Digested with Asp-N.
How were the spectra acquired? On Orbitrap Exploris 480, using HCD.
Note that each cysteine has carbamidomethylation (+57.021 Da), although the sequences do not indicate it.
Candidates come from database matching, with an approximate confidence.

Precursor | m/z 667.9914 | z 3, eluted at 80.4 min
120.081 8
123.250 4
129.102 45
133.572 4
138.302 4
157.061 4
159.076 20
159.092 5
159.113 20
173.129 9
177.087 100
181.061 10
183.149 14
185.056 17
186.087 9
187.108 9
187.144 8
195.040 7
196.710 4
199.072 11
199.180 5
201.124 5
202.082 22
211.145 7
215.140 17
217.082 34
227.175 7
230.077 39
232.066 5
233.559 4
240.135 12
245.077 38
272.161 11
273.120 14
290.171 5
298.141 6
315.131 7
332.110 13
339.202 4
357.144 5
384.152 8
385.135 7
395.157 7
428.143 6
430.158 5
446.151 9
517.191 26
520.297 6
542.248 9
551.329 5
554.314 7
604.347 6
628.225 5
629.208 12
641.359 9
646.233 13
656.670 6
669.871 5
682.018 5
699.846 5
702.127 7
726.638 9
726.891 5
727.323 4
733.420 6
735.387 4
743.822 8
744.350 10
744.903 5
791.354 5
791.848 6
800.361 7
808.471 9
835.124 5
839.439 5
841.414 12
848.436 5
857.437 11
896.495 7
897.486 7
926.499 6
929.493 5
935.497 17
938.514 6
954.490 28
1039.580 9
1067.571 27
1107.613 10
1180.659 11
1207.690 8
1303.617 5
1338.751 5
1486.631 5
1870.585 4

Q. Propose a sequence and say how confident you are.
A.
1. DESNAEPLSEDKGNLLLTG, 0.99

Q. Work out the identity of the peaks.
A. 159.076 y2-H2O | 177.087 y2 | 217.082 a2 | 245.077 b2 | 272.161 y3-H2O | 273.120 internal-SNA | 290.171 y3 | 298.141 internal-AEP | 315.131 internal-NAE | 332.110 b3 | 428.143 b4-H2O | 446.151 b4 | 517.191 b5 | 542.248 internal-PLSED | 628.225 b6-H2O | 629.208 b6-NH3 | 646.233 b6 | 669.871 y13-H2O++ | 743.822 b14++ | 791.354 b15-H2O++ | 791.848 b15-NH3++ | 800.361 b15++ | 1486.631 b14

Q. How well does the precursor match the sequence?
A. That is an error of -0.7 ppm, since the calculated m/z is 667.9919.

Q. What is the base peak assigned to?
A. m/z 177.087 is identified as y2, representing the last 2 residues (TG), charge 1+.